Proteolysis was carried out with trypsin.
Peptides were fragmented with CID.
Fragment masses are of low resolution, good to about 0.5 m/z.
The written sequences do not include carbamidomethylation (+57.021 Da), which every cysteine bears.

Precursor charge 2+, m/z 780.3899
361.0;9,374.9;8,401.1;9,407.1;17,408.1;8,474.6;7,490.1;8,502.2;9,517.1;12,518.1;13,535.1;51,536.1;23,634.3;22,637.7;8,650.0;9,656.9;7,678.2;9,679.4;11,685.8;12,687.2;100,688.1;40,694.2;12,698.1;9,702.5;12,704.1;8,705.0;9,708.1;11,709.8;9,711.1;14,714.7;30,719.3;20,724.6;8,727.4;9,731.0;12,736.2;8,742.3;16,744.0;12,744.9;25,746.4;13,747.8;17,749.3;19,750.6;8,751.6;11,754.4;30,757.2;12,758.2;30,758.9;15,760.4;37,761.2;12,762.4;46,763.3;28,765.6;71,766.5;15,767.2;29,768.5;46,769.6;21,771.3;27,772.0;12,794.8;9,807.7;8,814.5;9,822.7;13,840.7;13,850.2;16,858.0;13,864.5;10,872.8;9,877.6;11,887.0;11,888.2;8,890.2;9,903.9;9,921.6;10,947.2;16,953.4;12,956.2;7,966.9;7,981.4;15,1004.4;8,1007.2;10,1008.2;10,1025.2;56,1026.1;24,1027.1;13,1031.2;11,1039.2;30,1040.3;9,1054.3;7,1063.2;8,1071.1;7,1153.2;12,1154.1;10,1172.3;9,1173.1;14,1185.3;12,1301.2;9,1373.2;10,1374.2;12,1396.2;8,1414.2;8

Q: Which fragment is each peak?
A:
  407.1 y3
  517.1 b5-H2O or y4-H2O
  518.1 b5-NH3 or y4-NH3
  535.1 b5 or y4
  634.3 y5
  650.0 b6
  687.2 y11²⁺
  761.2 b7-H2O
  771.3 parent-H2O²⁺
  1007.2 b9-H2O or y8-H2O
  1008.2 b9-NH3 or y8-NH3
  1025.2 y8 or b9
  1153.2 b10
  1154.1 b10 13C
  1172.3 y9

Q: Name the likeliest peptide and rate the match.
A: SVSNFDEFVQFLK
Confidence: probable, 90%

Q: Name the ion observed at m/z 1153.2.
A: mz=1153.2; ion=b10; description=the first 10 residues (SVSNFDEFVQ), charge 1+

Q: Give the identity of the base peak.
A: That's y11²⁺ at m/z 687.2, in other words the last 11 residues (SNFDEFVQFLK), charge 2+.